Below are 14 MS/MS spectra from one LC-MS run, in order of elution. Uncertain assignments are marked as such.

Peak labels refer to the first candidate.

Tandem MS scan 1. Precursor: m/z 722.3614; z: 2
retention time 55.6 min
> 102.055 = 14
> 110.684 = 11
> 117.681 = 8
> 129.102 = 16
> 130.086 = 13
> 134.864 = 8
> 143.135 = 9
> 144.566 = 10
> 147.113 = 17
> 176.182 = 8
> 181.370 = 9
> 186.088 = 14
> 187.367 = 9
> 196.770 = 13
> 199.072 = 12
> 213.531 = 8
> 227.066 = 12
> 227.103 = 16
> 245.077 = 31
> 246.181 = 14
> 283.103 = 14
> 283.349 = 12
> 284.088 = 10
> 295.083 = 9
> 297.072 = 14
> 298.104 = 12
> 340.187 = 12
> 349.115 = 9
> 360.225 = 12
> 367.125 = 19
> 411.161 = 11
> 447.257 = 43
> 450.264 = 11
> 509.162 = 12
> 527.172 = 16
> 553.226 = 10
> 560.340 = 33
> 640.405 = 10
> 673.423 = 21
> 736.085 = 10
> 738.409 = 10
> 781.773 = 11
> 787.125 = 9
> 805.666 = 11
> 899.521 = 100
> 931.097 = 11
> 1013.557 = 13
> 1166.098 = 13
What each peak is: y1+ (147.113), y2+ (246.181), y3+ (360.225), y4+ (447.257), y5+ (560.340), y6+ (673.423), y8+ (899.521), y8++ (450.264), y9+ (1013.557), b2+ (245.077), y1-H2O+ (129.102), y1-NH3+ (130.086), b2-H2O+ (227.066), b3-H2O+ (298.104), b5-NH3+ (527.172), a1+ (102.055), int. AN (186.088), int. PE (227.103), int. PEI (340.187)
Top candidate: EDANNPEILSNVK selected as M+1 (secure)
Neutral mass: 1442.708 Da (M+1 peak)

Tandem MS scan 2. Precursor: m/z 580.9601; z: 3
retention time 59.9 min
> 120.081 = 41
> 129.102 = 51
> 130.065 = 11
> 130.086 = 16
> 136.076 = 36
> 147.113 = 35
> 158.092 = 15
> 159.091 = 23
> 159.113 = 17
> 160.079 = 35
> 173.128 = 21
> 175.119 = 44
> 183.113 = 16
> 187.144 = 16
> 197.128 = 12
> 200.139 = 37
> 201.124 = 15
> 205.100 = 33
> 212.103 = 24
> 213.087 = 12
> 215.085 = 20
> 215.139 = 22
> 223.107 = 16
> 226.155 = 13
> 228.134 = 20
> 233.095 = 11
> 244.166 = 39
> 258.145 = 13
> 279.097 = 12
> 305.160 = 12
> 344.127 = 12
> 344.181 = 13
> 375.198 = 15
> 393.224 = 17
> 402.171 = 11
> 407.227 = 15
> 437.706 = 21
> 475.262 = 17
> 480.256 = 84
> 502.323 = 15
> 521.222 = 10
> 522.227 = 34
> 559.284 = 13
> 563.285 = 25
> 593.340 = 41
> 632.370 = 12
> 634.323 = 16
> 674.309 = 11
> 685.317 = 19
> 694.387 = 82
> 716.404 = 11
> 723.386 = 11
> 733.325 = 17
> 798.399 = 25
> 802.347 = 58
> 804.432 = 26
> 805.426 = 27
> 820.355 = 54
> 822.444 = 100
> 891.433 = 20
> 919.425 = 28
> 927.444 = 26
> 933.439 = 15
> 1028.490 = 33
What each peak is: y1+ (175.119), y3+ (393.224), y4+ (480.256), y5+ (593.340), y6+ (694.387), y7+ (822.444), b4+ (522.227), b6+ (733.325), b7+ (820.355), b8+ (919.425), y1-NH3+ (158.092), y2-NH3+ (305.160), y7-H2O+ (804.432), y7-NH3+ (805.426), b2-H2O+ (233.095), b7-H2O+ (802.347), b7-NH3++ (402.171), a2+ (223.107), a8+ (891.433), int. LS-CO (173.128), int. LS-H2O (183.113), int. TL-CO (187.144), int. TL-H2O (197.128), int. VQ-CO (200.139), int. LS (201.124), int. PN (212.103), int. DP (213.087), int. TL (215.139), int. VQ (228.134), imm. F (120.081), imm. Y (136.076)
Top candidate: SYRDPNSVQTLSAFR (secure)
Neutral mass: 1739.858 Da

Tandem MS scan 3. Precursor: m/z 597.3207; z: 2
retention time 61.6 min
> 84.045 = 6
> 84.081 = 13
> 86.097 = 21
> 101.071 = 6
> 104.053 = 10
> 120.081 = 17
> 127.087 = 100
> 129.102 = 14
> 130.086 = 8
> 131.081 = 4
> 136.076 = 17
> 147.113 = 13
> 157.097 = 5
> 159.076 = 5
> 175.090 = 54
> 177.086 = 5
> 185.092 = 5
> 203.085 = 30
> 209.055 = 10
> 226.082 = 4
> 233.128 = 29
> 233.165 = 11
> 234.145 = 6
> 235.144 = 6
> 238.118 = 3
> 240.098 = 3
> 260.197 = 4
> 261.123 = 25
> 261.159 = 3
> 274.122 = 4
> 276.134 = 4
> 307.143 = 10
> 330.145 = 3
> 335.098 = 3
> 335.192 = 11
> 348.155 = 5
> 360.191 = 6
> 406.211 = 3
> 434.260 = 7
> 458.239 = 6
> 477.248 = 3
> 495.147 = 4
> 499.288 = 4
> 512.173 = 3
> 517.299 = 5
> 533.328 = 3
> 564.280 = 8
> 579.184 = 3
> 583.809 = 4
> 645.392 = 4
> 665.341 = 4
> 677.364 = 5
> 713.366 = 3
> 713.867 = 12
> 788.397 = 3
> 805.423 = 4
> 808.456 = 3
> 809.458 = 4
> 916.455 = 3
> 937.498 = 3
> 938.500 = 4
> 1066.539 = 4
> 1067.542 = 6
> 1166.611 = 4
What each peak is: y1+ (147.113), y2+ (307.143), y3+ (406.211), y4+ (477.248), y5+ (564.280), y6+ (677.364), y7+ (805.423), b2+ (261.159), y1-H2O+ (129.102), y1-NH3+ (130.086), y7-NH3+ (788.397), y8-NH3+ (916.455), y8-H2O++ (458.239), a2+ (233.165), imm. Q-NH3 (84.045), imm. K-NH3 (84.081), imm. L/I (86.097), imm. Q (101.071), imm. F (120.081)
Top candidate: IFQQLSAVC(+57.02)K (secure)
Neutral mass: 1192.627 Da

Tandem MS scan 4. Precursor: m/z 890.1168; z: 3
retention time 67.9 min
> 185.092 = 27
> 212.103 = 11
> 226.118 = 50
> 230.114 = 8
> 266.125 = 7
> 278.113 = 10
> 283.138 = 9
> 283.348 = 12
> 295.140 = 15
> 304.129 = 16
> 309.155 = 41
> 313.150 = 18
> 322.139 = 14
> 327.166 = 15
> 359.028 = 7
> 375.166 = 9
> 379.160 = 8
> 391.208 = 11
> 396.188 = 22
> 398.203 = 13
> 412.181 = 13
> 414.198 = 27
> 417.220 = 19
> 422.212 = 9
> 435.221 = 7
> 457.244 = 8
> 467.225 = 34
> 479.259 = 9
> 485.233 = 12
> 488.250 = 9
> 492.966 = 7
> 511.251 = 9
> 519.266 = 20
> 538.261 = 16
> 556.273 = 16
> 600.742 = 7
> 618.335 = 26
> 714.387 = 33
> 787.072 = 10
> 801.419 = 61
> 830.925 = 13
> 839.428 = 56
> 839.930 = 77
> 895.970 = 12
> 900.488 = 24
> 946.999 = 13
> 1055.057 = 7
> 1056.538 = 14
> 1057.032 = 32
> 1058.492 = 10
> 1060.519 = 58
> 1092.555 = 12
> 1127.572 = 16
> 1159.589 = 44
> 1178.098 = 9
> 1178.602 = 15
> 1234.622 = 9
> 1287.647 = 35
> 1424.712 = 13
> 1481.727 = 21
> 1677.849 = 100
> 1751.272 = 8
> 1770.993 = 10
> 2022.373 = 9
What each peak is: y3+ (417.220), y6+ (714.387), y7+ (801.419), y8+ (900.488), y9+ (1060.519), y10+ (1159.589), y11+ (1287.647), y12+ (1424.712), y13+ (1481.727), y15+ (1677.849), y15++ (839.428), y16++ (895.970), y19++ (1056.538), y21++ (1127.572), y22++ (1178.098), b2+ (185.092), b3+ (313.150), b4+ (414.198), b5+ (485.233), b6+ (556.273), b3-H2O+ (295.140), b4-H2O+ (396.188), b5-H2O+ (467.225), b6-H2O+ (538.261), a5+ (457.244), int. QT-H2O (212.103), int. PQ (226.118), int. QT (230.114), int. HQ (266.125), int. GYT-H2O (304.129), int. PQT-H2O (309.155), int. GYT (322.139), int. PQT (327.166), int. PVGH (391.208), int. PQTA (398.203), int. VGHQ (422.212), int. GYTI (435.221), int. PVGHQ (519.266), int. PVGHQV (618.335), y15++ isotope (839.930), y19++ isotope (1057.032), y22++ isotope (1178.602)
Top candidate: SPQTAAGYTIPVGHQVC(+57.02)VSPTVNQR selected as M+1 (secure)
Neutral mass: 2667.329 Da (M+1 peak)

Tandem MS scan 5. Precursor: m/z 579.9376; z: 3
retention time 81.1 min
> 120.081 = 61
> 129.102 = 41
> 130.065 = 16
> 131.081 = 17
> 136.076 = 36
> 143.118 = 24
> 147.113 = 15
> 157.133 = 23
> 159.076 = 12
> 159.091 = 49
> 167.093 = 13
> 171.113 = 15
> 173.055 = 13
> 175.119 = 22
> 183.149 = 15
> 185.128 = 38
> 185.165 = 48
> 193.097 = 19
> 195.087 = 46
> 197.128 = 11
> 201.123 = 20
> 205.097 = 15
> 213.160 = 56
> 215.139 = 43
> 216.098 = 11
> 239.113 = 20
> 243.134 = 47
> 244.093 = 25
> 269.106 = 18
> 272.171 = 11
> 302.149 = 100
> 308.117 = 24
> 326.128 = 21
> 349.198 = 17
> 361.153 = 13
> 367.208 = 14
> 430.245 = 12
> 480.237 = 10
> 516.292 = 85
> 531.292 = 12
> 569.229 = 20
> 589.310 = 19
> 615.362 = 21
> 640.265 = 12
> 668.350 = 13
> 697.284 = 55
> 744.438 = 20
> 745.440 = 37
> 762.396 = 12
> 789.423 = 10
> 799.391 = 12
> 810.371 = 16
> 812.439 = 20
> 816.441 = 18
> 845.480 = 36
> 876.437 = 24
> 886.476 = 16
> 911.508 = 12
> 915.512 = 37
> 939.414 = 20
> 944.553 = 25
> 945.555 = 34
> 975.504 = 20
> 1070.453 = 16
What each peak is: y1+ (205.097), y2+ (302.149), y3+ (430.245), y4+ (531.292), y5+ (668.350), y6+ (799.391), b2+ (195.087), b3+ (326.128), b5+ (569.229), b6+ (640.265), b7+ (697.284), b8+ (810.371), b9+ (939.414), b10+ (1070.453), b3-H2O+ (308.117), a2+ (167.093), int. HTK-H2O (349.198), int. HTK (367.208), imm. W (159.091)
Top candidate: HGMWGAGLEMHTKPW (secure)
Neutral mass: 1736.791 Da

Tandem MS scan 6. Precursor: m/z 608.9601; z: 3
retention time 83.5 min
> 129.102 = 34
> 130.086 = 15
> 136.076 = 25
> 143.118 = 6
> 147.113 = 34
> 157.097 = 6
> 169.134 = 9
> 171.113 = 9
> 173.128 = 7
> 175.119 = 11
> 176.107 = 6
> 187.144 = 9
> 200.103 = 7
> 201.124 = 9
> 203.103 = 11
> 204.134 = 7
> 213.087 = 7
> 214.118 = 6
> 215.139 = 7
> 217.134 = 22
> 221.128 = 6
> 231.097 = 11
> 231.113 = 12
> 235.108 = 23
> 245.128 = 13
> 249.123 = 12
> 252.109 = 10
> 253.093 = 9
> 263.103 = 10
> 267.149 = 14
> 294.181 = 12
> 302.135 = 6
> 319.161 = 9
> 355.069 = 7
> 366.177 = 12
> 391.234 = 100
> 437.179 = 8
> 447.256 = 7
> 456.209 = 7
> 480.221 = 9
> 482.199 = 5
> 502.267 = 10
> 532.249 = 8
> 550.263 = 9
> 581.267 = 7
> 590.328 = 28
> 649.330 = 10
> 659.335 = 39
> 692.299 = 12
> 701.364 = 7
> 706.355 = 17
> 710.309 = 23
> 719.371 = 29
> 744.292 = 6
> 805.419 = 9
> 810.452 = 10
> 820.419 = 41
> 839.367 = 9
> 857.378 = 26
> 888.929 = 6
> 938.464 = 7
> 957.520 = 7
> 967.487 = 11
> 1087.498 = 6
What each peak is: y1+ (147.113), y2+ (294.181), y3+ (391.234), y5+ (590.328), y6+ (719.371), y7+ (820.419), y8+ (967.487), b3+ (366.177), b4+ (480.221), b5+ (581.267), b6+ (710.309), b7+ (857.378), y1-H2O+ (129.102), y1-NH3+ (130.086), y4-NH3+ (502.267), y6-H2O+ (701.364), b6-H2O+ (692.299), a2+ (201.124), int. AQ (200.103), int. TE-CO (203.103), int. TE-H2O (213.087), int. PF-CO (217.134), int. FT-CO (221.128), int. TE (231.097), int. FT-H2O (231.113), int. PF (245.128), int. FT (249.123), int. HN (252.109), int. DH (253.093), int. TEA (302.135), int. HNTE (482.199)
Top candidate: LDHNTEFFTEAQPFK selected as M+1 (secure)
Neutral mass: 1823.858 Da (M+1 peak)

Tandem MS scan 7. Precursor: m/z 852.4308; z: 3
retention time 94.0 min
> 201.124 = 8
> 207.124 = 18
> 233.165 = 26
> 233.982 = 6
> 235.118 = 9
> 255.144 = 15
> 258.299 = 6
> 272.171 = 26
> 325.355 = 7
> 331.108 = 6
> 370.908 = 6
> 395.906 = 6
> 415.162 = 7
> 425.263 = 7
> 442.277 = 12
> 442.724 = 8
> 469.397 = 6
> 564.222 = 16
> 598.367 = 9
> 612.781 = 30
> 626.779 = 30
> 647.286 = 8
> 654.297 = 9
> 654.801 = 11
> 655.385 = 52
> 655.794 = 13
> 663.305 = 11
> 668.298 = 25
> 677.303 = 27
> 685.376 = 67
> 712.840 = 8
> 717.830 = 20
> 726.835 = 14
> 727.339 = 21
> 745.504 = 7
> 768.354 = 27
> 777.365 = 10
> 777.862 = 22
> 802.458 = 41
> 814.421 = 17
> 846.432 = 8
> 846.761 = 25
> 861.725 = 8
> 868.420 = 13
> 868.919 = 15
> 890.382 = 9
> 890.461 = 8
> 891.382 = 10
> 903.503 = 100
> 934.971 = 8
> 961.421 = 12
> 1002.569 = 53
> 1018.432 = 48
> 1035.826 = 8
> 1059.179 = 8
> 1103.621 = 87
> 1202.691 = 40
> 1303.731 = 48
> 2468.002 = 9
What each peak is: y2+ (272.171), y4+ (442.277), y6+ (598.367), y7+ (655.385), y8+ (802.458), y9+ (903.503), y10+ (1002.569), y11+ (1103.621), y12+ (1202.691), y13+ (1303.731), b4+ (564.222), b7+ (890.382), b8+ (961.421), b9+ (1018.432), b11++ (626.779), b12++ (677.303), b13++ (726.835), b14++ (777.365), y2-NH3+ (255.144), b12-H2O++ (668.298), b13-H2O++ (717.830), b14-H2O++ (768.354), b16-H2O++ (868.420), p-H2O+++ (846.432), p-NH3+++ (846.761), int. TV (201.124), int. PH-CO (207.124), int. PH (235.118), b13++ isotope (727.339), b16-H2O++ isotope (868.919), b7+ isotope (891.382)
Top candidate: C(+39.99)TYRPTQAGPHTVTVTFGGVGIPR (favoured)
Neutral mass: 2554.271 Da

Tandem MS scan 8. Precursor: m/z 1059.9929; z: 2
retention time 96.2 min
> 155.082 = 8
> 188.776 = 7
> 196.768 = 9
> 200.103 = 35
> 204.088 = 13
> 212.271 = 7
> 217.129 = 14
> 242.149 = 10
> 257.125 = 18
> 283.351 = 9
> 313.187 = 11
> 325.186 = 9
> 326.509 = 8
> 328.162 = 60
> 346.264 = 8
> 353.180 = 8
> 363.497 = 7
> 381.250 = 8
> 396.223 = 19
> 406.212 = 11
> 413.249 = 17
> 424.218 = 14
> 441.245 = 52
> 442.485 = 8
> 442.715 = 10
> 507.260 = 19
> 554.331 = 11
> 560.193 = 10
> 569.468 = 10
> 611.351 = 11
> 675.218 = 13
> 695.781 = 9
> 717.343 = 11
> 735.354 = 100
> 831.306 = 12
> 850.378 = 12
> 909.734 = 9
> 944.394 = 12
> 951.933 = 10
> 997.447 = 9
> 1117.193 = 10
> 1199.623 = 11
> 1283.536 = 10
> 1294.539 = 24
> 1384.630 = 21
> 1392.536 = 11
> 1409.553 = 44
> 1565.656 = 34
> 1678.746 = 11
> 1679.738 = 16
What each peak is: y3+ (406.212), y4+ (507.260), y6+ (735.354), y7+ (850.378), y8+ (997.447), y10+ (1294.539), y11+ (1409.553), y13+ (1565.656), y14+ (1678.746), b3+ (200.103), b4+ (328.162), b5+ (441.245), b6+ (554.331), b7+ (611.351), b13+ (1384.630), y6-H2O+ (717.343), y11-NH3+ (1392.536), y16-NH3++ (951.933), b5-NH3+ (424.218), a5+ (413.249), int. QI (242.149), int. GAQ (257.125), int. AQI (313.187), int. N(+0.98)C(+57.02)HF (560.193), y14+ isotope (1679.738)
Top candidate: AGAQIIGVN(+0.98)C(+57.02)HFDPMTC(+57.02)VK (secure)
Neutral mass: 2117.971 Da

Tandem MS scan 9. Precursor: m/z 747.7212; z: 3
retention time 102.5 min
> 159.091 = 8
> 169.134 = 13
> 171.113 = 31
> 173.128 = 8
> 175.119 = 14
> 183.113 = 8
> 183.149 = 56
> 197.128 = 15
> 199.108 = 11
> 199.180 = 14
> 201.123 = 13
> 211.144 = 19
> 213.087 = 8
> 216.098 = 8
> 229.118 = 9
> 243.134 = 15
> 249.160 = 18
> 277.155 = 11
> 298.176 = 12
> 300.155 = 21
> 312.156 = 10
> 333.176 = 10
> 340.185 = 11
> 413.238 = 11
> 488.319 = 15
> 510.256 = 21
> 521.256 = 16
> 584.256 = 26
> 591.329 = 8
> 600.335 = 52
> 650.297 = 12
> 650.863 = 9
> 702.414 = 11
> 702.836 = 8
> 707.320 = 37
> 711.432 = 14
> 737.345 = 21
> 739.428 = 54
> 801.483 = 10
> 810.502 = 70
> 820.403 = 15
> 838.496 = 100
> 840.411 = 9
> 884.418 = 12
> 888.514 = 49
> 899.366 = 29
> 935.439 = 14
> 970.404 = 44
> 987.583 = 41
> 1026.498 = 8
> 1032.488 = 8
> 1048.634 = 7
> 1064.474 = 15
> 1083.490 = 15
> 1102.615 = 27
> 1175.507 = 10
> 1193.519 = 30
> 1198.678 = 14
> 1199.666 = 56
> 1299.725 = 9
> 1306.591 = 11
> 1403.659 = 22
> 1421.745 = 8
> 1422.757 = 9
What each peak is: y3+ (333.176), y5+ (521.256), y6+ (650.297), y7+ (707.320), y8+ (820.403), y9+ (935.439), y10+ (1064.474), y11+ (1193.519), y12+ (1306.591), y13+ (1403.659), b2+ (171.113), b7+ (739.428), b8+ (838.496), b10+ (1048.634), b13+ (1421.745), y11-H2O+ (1175.507), a7+ (711.432), a8+ (810.502), int. LGE (300.155), int. PIE (340.185), int. PIEED (584.256), b13+ isotope (1422.757)
Top candidate: GLRPMLAVPIEEDLGESTGEK (secure)
Neutral mass: 2240.142 Da

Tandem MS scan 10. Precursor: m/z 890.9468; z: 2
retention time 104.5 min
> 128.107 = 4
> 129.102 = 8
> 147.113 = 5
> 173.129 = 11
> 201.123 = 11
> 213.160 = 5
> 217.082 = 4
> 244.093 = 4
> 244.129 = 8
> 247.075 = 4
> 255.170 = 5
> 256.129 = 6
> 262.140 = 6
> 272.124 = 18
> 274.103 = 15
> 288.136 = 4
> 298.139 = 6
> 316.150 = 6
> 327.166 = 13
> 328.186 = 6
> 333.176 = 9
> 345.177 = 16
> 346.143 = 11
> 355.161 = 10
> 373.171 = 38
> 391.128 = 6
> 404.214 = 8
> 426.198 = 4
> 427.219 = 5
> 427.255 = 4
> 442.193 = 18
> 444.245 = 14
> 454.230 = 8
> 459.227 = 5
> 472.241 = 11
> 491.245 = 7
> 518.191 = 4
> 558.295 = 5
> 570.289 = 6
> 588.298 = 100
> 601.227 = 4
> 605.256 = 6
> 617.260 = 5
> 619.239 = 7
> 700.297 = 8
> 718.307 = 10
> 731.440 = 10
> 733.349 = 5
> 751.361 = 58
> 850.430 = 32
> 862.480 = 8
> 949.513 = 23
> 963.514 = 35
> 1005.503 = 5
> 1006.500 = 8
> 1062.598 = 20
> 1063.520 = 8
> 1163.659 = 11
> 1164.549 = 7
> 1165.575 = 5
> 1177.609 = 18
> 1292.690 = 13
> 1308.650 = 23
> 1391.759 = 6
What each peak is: y1+ (147.113), y2+ (262.140), y3+ (333.176), y4+ (404.214), y5+ (491.245), y6+ (588.298), y7+ (751.361), y8+ (850.430), y9+ (963.514), y11+ (1177.609), y12+ (1308.650), b2+ (201.123), b3+ (316.150), b4+ (373.171), b5+ (472.241), b7+ (718.307), y1-H2O+ (129.102), y2-H2O+ (244.129), y6-H2O+ (570.289), y7-H2O+ (733.349), b3-H2O+ (298.139), b4-H2O+ (355.161), b5-H2O+ (454.230), b7-H2O+ (700.297), a2+ (173.129), a4+ (345.177), a5+ (444.245), int. VI (213.160), int. TD (217.082), int. MD (247.075), int. PSA (256.129), int. DGV (272.124), int. TDG (274.103), int. GVM (288.136), int. PSAA (327.166), int. DVI (328.186), int. VMD (346.143), int. DVIV (427.255), int. PSAAD (442.193), int. MDVI (459.227)
Top candidate: VTDGVMDVIVYPSAADK selected as M+1 (secure)
Neutral mass: 1779.879 Da (M+1 peak)

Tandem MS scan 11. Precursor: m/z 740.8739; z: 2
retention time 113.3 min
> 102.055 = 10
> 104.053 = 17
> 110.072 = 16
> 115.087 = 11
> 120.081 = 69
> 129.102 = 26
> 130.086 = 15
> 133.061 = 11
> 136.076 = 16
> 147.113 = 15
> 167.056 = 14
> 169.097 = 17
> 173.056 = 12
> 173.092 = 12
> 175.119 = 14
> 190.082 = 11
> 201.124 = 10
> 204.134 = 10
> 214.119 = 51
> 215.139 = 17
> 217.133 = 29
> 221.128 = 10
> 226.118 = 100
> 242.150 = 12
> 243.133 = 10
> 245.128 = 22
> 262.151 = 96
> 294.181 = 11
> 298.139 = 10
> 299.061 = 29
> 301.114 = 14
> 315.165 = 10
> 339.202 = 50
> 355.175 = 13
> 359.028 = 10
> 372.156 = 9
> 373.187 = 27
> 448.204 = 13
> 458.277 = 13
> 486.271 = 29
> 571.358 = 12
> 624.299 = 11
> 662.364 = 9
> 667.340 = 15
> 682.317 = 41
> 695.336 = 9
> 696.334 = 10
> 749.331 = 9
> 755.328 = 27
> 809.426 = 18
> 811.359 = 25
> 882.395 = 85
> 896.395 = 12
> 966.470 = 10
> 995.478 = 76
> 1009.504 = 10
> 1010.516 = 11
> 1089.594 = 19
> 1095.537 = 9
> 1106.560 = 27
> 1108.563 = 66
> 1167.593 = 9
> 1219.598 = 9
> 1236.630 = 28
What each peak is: y1+ (175.119), y2+ (262.151), y6+ (682.317), y7+ (811.359), y8+ (882.395), y9+ (995.478), y10+ (1108.563), y11+ (1236.630), y12++ (667.340), b2+ (245.128), b3+ (373.187), b4+ (486.271), b11+ (1219.598), b3-H2O+ (355.175), a2+ (217.133), a4+ (458.277), int. PQ (226.118), int. QL (242.150), int. PQL (339.202), imm. E (102.055), imm. F (120.081)
Top candidate: FPQLLAESFAN(+0.98)SR (secure)
Neutral mass: 1479.733 Da

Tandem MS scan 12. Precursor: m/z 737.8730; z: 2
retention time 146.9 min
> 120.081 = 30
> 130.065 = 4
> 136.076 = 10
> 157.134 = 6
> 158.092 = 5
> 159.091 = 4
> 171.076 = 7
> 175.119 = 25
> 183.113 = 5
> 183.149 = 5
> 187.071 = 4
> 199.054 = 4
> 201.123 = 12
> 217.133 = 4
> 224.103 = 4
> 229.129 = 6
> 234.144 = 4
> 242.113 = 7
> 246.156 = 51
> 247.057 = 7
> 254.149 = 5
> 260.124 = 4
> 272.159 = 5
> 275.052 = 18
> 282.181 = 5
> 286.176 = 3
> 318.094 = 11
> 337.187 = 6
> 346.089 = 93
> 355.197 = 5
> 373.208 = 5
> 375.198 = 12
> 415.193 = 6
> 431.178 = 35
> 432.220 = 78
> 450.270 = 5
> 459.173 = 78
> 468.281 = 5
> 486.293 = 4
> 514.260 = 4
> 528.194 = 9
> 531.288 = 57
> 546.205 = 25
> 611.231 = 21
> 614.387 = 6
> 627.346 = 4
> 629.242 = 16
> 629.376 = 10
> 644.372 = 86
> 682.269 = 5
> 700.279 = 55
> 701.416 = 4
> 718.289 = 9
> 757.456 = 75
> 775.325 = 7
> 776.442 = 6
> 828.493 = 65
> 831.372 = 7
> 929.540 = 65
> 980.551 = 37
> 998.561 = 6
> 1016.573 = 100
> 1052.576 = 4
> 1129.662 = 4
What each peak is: y1+ (175.119), y2+ (246.156), y3+ (375.198), y4+ (432.220), y5+ (531.288), y6+ (644.372), y7+ (757.456), y8+ (828.493), y9+ (929.540), y10+ (1016.573), y11+ (1129.662), b2+ (275.052), b3+ (346.089), b4+ (459.173), b5+ (546.205), b7+ (718.289), b8+ (831.372), y1-NH3+ (158.092), y2-NH3+ (229.129), y4-NH3+ (415.193), y5-NH3+ (514.260), y6-NH3+ (627.346), y10-H2O+ (998.561), b5-H2O+ (528.194), b6-H2O+ (629.242), b7-H2O+ (700.279), a2+ (247.057), a3+ (318.094), a4+ (431.178), int. LS-H2O (183.113), int. GE (187.071), int. LS (201.123), int. STA-H2O (242.113), int. ALS-H2O (254.149), int. STA (260.124), int. ALS (272.159), int. TAI (286.176), int. ALST (373.208)
Top candidate: C(+39.99)MALSTAILVGEAR (favoured)
Neutral mass: 1473.731 Da

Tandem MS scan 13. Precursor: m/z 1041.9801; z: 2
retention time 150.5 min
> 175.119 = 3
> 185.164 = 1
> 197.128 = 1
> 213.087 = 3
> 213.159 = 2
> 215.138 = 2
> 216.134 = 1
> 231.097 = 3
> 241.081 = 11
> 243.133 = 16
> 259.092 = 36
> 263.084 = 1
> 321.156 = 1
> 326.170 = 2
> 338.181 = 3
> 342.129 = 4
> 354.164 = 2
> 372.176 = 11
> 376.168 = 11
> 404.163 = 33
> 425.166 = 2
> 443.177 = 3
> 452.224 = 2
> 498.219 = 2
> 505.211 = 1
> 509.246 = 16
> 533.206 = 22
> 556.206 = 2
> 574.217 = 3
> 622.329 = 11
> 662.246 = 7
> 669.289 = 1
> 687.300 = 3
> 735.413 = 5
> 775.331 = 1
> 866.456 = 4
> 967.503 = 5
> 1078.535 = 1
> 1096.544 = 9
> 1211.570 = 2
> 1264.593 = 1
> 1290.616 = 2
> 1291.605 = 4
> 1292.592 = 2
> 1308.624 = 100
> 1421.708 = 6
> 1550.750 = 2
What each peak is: y1+ (175.119), y2+ (338.181), y3+ (452.224), y4+ (509.246), y5+ (622.329), y6+ (735.413), y7+ (866.456), y8+ (967.503), y9+ (1096.544), y10+ (1211.570), y11+ (1308.624), y12+ (1421.708), y13+ (1550.750), b3+ (404.163), b4+ (533.206), b5+ (662.246), b6+ (775.331), y2-NH3+ (321.156), y9-H2O+ (1078.535), y11-H2O+ (1290.616), y11-NH3+ (1291.605), a2+ (263.084), a3+ (376.168), a4+ (505.211), int. PD (213.087), int. IE-CO (215.138), int. ET (231.097), int. EE-H2O (241.081), int. IE (243.133), int. EE (259.092), int. IPD (326.170), int. PDE (342.129), int. IEE-H2O (354.164), int. IEE (372.176), int. PDET (443.177), int. PDETM (574.217), int. PDETMI (687.300)
Top candidate: C(+39.99)FIEEIPDETMIIGNYR (favoured)
Neutral mass: 2081.946 Da

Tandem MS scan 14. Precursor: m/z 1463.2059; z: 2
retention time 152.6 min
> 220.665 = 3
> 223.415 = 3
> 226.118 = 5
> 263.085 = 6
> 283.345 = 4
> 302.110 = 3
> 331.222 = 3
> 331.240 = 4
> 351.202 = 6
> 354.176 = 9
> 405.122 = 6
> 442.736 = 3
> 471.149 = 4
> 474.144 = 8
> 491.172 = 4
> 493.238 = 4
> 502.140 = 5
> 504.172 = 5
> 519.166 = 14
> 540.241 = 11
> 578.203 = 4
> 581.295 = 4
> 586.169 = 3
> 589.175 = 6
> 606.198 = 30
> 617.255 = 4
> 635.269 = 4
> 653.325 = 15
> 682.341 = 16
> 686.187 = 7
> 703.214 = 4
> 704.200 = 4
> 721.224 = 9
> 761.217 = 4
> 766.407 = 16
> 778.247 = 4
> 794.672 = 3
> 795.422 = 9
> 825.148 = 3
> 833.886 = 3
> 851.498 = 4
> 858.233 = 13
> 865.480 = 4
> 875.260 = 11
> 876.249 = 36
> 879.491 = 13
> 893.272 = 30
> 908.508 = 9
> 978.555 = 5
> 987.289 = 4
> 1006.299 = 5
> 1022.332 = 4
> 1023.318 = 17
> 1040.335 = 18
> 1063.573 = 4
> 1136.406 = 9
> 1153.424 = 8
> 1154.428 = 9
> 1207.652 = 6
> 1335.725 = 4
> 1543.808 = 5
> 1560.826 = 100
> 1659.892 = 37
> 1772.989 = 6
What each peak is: y3+ (351.202), y5+ (581.295), y6+ (682.341), y7+ (795.422), y8+ (908.508), y11+ (1207.652), y12+ (1335.725), y14+ (1560.826), y15+ (1659.892), y16+ (1772.989), b3+ (405.122), b4+ (519.166), b5+ (606.198), b6+ (721.224), b7+ (778.247), b8+ (893.272), b9+ (1040.335), b10+ (1153.424), y14-NH3+ (1543.808), b4-NH3+ (502.140), b5-NH3+ (589.175), b6-H2O+ (703.214), b6-NH3+ (704.200), b7-NH3+ (761.217), b8-H2O+ (875.260), b8-NH3+ (876.249), b9-H2O+ (1022.332), b9-NH3+ (1023.318), b10-NH3+ (1136.406), a4+ (491.172), a5+ (578.203), int. PQ (226.118), int. PQQ (354.176), int. PQQGE (540.241), int. PQQGEI (653.325), b10+ isotope (1154.428)
Top candidate: C(+57.02)FN(-17.03)NSDGDFLIVPQQGEILITTEFGK (uncertain); C(+57.02)FNN(-17.03)SDGDFLIVPQQGEILITTEFGK (outside chance)
Neutral mass: 2924.397 Da

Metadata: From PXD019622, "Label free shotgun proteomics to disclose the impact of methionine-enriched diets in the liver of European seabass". In terms of species, the sample is from Dicentrarchus labrax. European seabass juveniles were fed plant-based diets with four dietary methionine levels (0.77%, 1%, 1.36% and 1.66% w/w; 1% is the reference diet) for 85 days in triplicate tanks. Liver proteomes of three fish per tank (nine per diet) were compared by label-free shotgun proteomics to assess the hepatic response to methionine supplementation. Sample details: material: liver; time: 85 days of feeding. Digestion was done with trypsin. Spectra from Q Exactive.